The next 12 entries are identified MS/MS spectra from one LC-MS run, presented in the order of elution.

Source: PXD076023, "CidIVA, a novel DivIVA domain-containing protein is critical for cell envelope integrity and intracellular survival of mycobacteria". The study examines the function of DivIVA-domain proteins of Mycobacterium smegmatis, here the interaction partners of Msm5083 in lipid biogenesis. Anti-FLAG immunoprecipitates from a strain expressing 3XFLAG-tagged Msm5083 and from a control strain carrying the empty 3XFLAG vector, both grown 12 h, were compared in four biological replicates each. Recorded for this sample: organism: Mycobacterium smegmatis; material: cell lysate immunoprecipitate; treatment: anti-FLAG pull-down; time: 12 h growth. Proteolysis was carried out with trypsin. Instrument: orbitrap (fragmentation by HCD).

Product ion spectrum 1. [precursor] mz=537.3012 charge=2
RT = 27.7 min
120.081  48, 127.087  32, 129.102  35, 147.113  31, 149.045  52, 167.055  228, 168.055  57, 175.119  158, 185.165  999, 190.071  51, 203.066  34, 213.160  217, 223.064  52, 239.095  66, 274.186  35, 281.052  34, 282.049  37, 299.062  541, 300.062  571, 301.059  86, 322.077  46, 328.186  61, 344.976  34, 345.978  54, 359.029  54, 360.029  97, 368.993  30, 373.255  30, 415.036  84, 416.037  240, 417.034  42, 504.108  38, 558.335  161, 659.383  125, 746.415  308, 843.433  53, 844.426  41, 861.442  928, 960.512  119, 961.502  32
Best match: LVDSTGQVVR
Probability correct: 0.99
Modified residues: none
Formula: C45H80N14O16
Precursor error: +0.2 ppm
Bonds covered: 8 of 9
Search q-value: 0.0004
Neutral mass: 1072.588 Da
Assignments:
mz,ion
175.119,y1 +R
274.186,y2 +V
373.255,y3 +V
558.335,y5 +GQ
659.383,y6 +T
746.415,y7 +S
861.442,y8 +D
960.512,y9 +V
213.160,b2 +LV
328.186,b3 +D
843.433,y8-H2O
185.165,a2
203.066,int DS

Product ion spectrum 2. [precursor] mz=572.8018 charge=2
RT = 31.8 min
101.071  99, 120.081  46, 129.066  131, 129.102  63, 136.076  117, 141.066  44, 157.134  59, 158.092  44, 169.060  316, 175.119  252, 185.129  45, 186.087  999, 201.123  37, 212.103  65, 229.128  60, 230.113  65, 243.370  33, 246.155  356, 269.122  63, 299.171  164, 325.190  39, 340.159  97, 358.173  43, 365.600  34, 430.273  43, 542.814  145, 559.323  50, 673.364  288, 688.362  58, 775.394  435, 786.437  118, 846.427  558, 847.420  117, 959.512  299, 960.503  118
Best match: GQIASEEALAR
Probability correct: 0.99
Modified residues: none
Formula: C47H81N15O18
Precursor error: +0.6 ppm
Bonds covered: 8 of 10
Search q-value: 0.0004
Neutral mass: 1143.589 Da
Assignments:
mz,ion
175.119,y1 +R
246.155,y2 +A
430.273,y4 +AL
559.323,y5 +E
688.362,y6 +E
775.394,y7 +S
846.427,y8 +A
959.512,y9 +I
186.087,b2 +GQ
299.171,b3 +I
229.128,y2-NH3
169.060,b2-NH3
158.092,a2
157.134,int IA-CO
185.129,int IA
101.071,imm Q

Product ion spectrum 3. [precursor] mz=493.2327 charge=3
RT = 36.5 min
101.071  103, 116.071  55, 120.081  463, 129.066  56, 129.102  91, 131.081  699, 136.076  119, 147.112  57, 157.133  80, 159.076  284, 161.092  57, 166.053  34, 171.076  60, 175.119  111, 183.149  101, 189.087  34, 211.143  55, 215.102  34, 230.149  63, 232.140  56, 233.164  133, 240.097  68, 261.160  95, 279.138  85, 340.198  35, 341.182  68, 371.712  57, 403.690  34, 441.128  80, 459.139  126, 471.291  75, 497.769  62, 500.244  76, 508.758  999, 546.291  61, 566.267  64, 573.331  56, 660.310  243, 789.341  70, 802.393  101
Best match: SASTDPLWEC(+57.02)RR
Probability correct: 0.90
Modified residues: carbamidomethylation on C10
Formula: C61H96N20O21S
Precursor error: -1.1 ppm
Bonds covered: 5 of 11
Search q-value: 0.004
Neutral mass: 1476.676 Da
Assignments:
mz,ion
175.119,y1 +R
403.690,y5²⁺
508.758,y7²⁺ +PL
566.267,y8²⁺ +D
660.310,y10²⁺ +ST
159.076,b2 +SA
789.341,y5-NH3
500.244,y7-NH3²⁺
131.081,a2
161.092,int ST-CO
171.076,int ST-H2O
183.149,int PL-CO
189.087,int ST
211.143,int PL

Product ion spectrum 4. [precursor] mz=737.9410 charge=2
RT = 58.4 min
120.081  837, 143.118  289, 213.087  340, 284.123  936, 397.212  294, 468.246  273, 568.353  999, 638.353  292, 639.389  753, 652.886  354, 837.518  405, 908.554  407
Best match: AVPDALAVVAPPARK
Probability correct: 0.90
Modified residues: none
Formula: C67H115N19O18
Precursor error: +0.5 ppm
Bonds covered: 5 of 14
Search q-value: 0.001
Neutral mass: 1473.867 Da
Assignments:
mz,ion
568.353,y5
639.389,y6 +A
837.518,y8 +VV
908.554,y9 +A
652.886,y13²⁺
638.353,b7
143.118,a2
213.087,int PD
284.123,int PDA
468.246,int PDALA

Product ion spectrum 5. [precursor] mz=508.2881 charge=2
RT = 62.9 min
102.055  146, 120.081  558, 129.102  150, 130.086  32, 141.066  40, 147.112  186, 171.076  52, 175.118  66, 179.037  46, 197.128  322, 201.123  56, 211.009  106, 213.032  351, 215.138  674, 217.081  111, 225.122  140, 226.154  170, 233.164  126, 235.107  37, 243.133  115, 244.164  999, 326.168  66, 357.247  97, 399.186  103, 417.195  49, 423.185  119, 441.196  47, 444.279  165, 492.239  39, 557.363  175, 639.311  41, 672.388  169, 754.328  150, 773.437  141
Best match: ELTDLSLPK
Probability correct: 0.99
Modified residues: none
Formula: C45H78N10O16
Precursor error: +1.9 ppm
Bonds covered: 7 of 8
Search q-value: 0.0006
Neutral mass: 1014.562 Da
Assignments:
mz,ion
147.112,y1 +K
244.164,y2 +P
357.247,y3 +L
444.279,y4 +S
557.363,y5 +L
672.388,y6 +D
773.437,y7 +T
243.133,b2 +EL
129.102,y1-H2O
130.086,y1-NH3
226.154,y2-H2O
225.122,b2-H2O
326.168,b3-H2O
441.196,b4-H2O
102.055,a1
215.138,a2
201.123,int LS
217.081,int TD
417.195,int TDLS

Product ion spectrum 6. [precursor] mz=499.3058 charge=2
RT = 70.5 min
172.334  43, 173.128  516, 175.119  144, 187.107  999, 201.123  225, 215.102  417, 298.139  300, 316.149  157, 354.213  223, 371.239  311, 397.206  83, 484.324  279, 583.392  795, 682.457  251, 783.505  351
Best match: DVTVVIPVR
Probability correct: 0.99
Modified residues: none
Formula: C45H80N12O13
Precursor error: +0.3 ppm
Bonds covered: 6 of 8
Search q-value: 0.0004
Neutral mass: 996.597 Da
Assignments:
mz,ion
175.119,y1 +R
371.239,y3 +PV
484.324,y4 +I
583.392,y5 +V
682.457,y6 +V
783.505,y7 +T
215.102,b2 +DV
316.149,b3 +T
354.213,y3-NH3
298.139,b3-H2O
397.206,b4-H2O
187.107,a2
173.128,int VT-CO
201.123,int VT

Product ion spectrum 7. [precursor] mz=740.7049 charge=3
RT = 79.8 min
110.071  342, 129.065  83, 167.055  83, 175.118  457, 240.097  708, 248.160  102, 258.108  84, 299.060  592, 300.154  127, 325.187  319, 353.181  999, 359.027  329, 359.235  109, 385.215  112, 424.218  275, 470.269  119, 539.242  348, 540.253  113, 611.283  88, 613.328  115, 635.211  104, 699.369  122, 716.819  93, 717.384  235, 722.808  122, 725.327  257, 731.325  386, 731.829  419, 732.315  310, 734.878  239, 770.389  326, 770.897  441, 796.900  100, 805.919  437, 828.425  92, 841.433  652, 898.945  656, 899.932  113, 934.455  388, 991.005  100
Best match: (-17.03)-QQLADAAAAADRLAEASQAHTK
Probability correct: 0.90
Modified residues: cyclisation to pyroglutamate on the N-terminus
Formula: C92H150N30O34
Precursor error: -0.1 ppm
Bonds covered: 9 of 21
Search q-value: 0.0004
Neutral mass: 2219.093 Da
Assignments:
mz,ion
248.160,y2 +TK
385.215,y3 +H
734.878,y14²⁺
770.389,y15²⁺ +A
805.919,y16²⁺ +A
841.433,y17²⁺ +A
898.945,y18²⁺ +D
934.455,y19²⁺ +A
991.005,y20²⁺ +L
240.097,b2 +(-17.03)-QQ
353.181,b3 +L
424.218,b4 +A
539.242,b5 +D
796.900,y16-H2O²⁺
325.187,a3
258.108,int ADA
300.154,int LAD
470.269,int RLAE
110.071,imm H
770.897,y15²⁺ isotope

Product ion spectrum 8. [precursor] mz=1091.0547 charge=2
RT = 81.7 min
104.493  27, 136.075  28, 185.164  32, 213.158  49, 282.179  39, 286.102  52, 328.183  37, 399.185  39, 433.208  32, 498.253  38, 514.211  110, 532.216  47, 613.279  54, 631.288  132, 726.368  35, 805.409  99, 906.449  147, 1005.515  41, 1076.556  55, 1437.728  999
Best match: VLDTDSIPTYAVTGTGGASLSR
Probability correct: 0.90
Modified residues: none
Formula: C93H153N25O35
Precursor error: -0.6 ppm
Bonds covered: 8 of 21
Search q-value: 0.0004
Neutral mass: 2180.095 Da
Assignments:
mz,ion
805.409,y9
906.449,y10 +T
1005.515,y11 +V
1076.556,y12 +A
1437.728,y15 +PTY
213.158,b2 +VL
328.183,b3 +D
631.288,b6 +TDS
613.279,b6-H2O
726.368,b7-H2O
185.164,a2
136.075,imm Y

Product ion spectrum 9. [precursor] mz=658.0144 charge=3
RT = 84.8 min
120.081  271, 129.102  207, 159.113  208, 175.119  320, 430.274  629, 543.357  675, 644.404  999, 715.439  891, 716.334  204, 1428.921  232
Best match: VSGC(+57.02)QLALAGDNAATLALAR
Probability correct: 0.90
Modified residues: carbamidomethylation on C4
Formula: C82H142N26O28S
Precursor error: +0.3 ppm
Bonds covered: 6 of 19
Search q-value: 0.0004
Neutral mass: 1971.021 Da
Assignments:
mz,ion
175.119,y1 +R
430.274,y4 +ALA
543.357,y5 +L
644.404,y6 +T
715.439,y7 +A
716.334,b7
159.113,a2

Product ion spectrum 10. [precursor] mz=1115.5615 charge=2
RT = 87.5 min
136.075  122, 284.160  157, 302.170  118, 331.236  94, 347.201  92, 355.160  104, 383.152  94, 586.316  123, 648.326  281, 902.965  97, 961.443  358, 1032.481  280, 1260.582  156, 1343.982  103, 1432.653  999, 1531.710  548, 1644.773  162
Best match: STLVNALVGDDIAPTDATEATR
Probability correct: 0.90
Modified residues: none
Formula: C93H156N26O37
Precursor error: -1.8 ppm
Bonds covered: 9 of 21
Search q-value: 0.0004
Neutral mass: 2229.108 Da
Assignments:
mz,ion
347.201,y3 +ATR
648.326,y6 +ATE
961.443,y9 +PTD
1032.481,y10 +A
1260.582,y12 +DI
1432.653,y14 +GD
1531.710,y15 +V
1644.773,y16 +L
302.170,b3 +STL
586.316,b6 +VNA
284.160,b3-H2O

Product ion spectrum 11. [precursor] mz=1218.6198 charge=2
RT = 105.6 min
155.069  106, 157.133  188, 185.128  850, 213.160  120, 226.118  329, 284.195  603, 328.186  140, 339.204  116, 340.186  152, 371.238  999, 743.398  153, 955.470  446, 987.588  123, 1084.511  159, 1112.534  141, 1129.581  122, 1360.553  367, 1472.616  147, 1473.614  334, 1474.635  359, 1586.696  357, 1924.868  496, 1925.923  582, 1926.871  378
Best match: ALVLDPEIILC(+57.02)DEPDSGLDPVR
Probability correct: 0.90
Modified residues: carbamidomethylation on C11
Formula: C106H174N26O37S
Precursor error: -0.1 ppm
Bonds covered: 6 of 21
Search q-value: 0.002
Neutral mass: 2435.225 Da
Assignments:
mz,ion
371.238,y3 +PVR
743.398,y7
955.470,y9 +PD
1084.511,y10 +E
185.128,b2 +AL
284.195,b3 +V
157.133,a2
213.160,int LV
328.186,int VLD
340.186,int PEI

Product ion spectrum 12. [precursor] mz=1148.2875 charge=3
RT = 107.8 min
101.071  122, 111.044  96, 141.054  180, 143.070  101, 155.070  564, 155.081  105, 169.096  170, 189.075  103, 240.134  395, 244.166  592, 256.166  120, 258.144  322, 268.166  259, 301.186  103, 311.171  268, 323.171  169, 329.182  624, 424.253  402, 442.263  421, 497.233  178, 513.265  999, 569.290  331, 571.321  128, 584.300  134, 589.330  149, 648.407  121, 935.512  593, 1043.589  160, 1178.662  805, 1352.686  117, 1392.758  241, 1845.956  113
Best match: SVAAIFPTVTNPAAEQPAATLDVPGLILTAPGDPK
Probability correct: 0.90
Modified residues: none
Formula: C156H252N38O49
Precursor error: +0.3 ppm
Bonds covered: 9 of 34
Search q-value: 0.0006
Neutral mass: 3441.841 Da
Assignments:
mz,ion
244.166,y2 +PK
513.265,y5 +PGD
584.300,y6 +A
1178.662,y12
1392.758,y14 +DV
258.144,b3 +SVA
329.182,b4 +A
442.263,b5 +I
589.330,b6 +F
169.096,b2-H2O
240.134,b3-H2O
311.171,b4-H2O
424.253,b5-H2O
571.321,b6-H2O
301.186,a4
155.081,int PG
256.166,int AAI
497.233,int PAAEQ
569.290,int PAATLD
101.071,imm Q